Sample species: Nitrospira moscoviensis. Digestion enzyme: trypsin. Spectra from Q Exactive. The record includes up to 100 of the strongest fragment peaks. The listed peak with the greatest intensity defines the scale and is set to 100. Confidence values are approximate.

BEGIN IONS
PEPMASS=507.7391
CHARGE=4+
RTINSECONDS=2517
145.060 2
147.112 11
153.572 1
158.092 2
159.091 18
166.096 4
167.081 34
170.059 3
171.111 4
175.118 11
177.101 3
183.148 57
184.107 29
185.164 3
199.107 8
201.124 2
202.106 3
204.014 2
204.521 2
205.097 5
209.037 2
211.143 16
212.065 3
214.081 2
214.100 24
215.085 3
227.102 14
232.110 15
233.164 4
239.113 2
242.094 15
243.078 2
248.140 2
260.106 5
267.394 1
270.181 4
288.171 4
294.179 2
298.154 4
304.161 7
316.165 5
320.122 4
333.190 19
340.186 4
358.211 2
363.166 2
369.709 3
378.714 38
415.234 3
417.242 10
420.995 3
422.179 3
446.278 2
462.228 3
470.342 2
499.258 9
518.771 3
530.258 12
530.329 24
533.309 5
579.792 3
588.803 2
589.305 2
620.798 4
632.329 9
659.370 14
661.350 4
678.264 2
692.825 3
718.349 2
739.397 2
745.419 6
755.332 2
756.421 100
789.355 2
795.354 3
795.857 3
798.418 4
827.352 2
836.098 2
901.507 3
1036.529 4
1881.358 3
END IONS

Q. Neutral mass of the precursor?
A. Neutral mass = 4 × (m/z − 1.00728) = 2026.927 Da.

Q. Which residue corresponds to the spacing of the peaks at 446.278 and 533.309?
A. Difference 87.031, in line with serine (S) (residue mass 87.032).

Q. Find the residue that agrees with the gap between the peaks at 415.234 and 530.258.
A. The two peaks differ by 115.024; this matches aspartate (D), residue mass 115.027.

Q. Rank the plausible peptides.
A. PIFGDNGSGM(+15.99)HTHQSIWK (99%)

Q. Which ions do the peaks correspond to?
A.
- 147.11: y1
- 159.09: W immonium
- 183.15: a2
- 211.14: b2
- 316.17: y2-NH3
- 320.12: int(FGD)
- 333.19: y2
- 358.21: b3
- 415.23: b4
- 446.28: y3
- 518.77: y8 2+
- 530.26: b5
- 533.31: y4
- 620.80: y10 2+
- 692.83: y12 2+
- 798.42: y6
- 827.35: y15-NH3 2+
- 1036.53: y8

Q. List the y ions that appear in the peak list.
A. y1, y2, y3, y4, y6, y8, y10 and y12.

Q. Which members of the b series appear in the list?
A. b2, b3, b4 and b5.

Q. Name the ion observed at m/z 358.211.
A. Peak m/z 358.211 -> b3: the first 3 residues (PIF), charge 1+.